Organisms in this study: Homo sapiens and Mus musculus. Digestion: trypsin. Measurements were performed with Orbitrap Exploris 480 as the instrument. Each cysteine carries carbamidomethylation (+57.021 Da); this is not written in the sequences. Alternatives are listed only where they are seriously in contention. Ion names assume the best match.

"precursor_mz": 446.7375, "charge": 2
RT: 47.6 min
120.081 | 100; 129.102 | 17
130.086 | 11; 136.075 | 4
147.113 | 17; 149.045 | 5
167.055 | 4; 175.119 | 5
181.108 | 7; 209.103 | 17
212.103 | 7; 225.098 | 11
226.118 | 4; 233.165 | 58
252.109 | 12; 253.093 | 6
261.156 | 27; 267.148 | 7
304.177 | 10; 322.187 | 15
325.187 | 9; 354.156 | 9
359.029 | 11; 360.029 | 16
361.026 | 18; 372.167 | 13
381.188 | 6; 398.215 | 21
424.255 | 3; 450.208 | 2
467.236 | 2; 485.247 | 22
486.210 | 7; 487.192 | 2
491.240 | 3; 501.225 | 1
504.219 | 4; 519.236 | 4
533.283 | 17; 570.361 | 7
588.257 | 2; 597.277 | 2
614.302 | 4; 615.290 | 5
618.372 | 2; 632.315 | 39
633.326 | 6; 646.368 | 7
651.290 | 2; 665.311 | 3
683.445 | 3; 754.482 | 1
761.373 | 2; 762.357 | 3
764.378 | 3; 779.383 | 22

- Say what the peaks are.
  y1 +K at 147.113 | y3 +HN at 398.215 | y4 +S at 485.247 | y6 +FF at 779.383 | b2 +LF at 261.156 | b5 +FSH at 632.315 | y1-H2O at 129.102 | y1-NH3 at 130.086 | y3-NH3 at 381.188 | y4-H2O at 467.236 | y5-NH3 at 615.290 | y6-H2O at 761.373 | y6-NH3 at 762.357 | b5-H2O at 614.302 | a2 at 233.165 | int SH at 225.098 | int HN at 252.109 | int FSH-H2O at 354.156 | int FSH at 372.167 | int FSHN at 486.210 | int FFSH at 519.236 | Imm-F at 120.081

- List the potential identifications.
  LFFSHNK
Estimated confidence: 99%
Other possibilities: none in contention
Probable co-eluting peptide: HAIPNLVK, 2+, precursor 446.27. Ions: b2 at 209.103 | b3 at 322.187 | b5 at 533.283 | y5 at 570.361 | b6 at 646.368 | y6 at 683.445 | y7 at 754.482